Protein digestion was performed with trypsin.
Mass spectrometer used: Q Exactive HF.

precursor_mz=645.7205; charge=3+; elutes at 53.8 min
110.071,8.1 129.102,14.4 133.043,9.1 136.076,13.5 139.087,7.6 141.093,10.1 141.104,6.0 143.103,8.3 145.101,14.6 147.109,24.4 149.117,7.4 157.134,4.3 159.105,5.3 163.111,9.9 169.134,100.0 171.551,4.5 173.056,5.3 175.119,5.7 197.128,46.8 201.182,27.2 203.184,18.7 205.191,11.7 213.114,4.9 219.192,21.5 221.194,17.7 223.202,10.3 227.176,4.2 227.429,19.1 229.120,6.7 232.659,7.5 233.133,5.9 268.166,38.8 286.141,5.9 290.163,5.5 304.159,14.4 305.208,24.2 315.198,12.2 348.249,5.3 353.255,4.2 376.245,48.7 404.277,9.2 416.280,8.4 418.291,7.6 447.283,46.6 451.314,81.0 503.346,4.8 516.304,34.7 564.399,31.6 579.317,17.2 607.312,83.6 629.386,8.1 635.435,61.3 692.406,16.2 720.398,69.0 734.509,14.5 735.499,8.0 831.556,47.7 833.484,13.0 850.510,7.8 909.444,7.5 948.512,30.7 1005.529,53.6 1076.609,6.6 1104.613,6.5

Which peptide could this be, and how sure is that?
(+304.21)-AAC(+57.02)LLDGVPVALK(+304.21) (firm, 99%)

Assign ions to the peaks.
C(cam) immonium at 133.043, int(VP-CO) at 169.134, int(DG) at 173.056, int(VP) at 197.128, int(LL) at 227.176, int(PVA) at 268.166, int(LDG) at 286.141, a1 at 348.249, b1 at 376.245, y5++ at 416.280, b2 at 447.283, y1 at 451.314, y2 at 564.399, a3 at 579.317, b3 at 607.312, y3 at 635.435, a4 at 692.406, b4 at 720.398, y4 at 734.509, y5 at 831.556, b5 at 833.484, b6 at 948.512, b7 at 1005.529, b8 at 1104.613

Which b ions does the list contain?
b1, b2, b3, b4, b5, b6, b7 and b8.